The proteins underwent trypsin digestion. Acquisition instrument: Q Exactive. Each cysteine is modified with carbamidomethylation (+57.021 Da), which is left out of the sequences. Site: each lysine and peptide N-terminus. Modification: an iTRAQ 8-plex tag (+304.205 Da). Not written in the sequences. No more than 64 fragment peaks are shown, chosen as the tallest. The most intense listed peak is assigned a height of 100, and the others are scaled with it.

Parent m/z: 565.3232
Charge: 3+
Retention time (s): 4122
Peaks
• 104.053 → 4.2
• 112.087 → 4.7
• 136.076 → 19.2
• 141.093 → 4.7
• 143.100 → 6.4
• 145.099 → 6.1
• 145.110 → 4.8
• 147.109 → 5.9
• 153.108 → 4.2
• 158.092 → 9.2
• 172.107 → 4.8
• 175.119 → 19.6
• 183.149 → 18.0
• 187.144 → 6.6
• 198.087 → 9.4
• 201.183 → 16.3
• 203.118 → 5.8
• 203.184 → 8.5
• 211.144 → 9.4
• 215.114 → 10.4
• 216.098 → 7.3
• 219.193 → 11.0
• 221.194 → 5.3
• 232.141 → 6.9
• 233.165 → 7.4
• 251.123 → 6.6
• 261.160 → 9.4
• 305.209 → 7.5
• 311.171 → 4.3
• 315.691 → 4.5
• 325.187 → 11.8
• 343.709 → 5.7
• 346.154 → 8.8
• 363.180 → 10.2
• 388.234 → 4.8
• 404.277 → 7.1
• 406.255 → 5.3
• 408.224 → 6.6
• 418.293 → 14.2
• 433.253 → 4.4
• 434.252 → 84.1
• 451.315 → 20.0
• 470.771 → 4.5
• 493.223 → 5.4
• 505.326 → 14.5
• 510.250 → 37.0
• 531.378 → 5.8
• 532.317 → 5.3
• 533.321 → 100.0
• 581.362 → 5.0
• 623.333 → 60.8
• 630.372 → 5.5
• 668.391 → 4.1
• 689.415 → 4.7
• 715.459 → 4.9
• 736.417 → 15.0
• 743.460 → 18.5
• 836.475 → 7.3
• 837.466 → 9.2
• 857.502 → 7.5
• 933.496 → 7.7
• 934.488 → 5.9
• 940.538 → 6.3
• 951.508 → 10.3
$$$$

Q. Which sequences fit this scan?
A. EVPLNTIIFMGR (confidence 0.99)

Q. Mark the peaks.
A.
mz,ion
104.053,imm. M
112.087,imm. R-NH3
158.092,y1-NH3
175.119,y1
183.149,internal PL-CO
198.087,internal NT-H2O
211.144,internal PL
215.114,y2-NH3
216.098,internal NT
232.141,y2
233.165,internal IF-CO
261.160,internal IF
325.187,internal PLN
346.154,y3-NH3
363.180,y3
434.252,b1
493.223,y4-NH3
505.326,a2
510.250,y4
533.321,b2
623.333,y5
630.372,b3
736.417,y6
743.460,b4
837.466,y7
857.502,b5
933.496,y8-H2O
934.488,y8-NH3
940.538,b6-H2O
951.508,y8

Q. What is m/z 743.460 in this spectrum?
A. You are looking at b4 at m/z 743.460, which corresponds to the first 4 residues (EVPL), charge 1+.

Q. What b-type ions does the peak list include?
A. b1, b2, b3, b4 and b5.

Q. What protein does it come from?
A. Antithrombin-III (SERPINC1, P01008), residues 446 to 457.

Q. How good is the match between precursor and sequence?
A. Since the calculated m/z is 565.3253, the error works out to -3.7 ppm.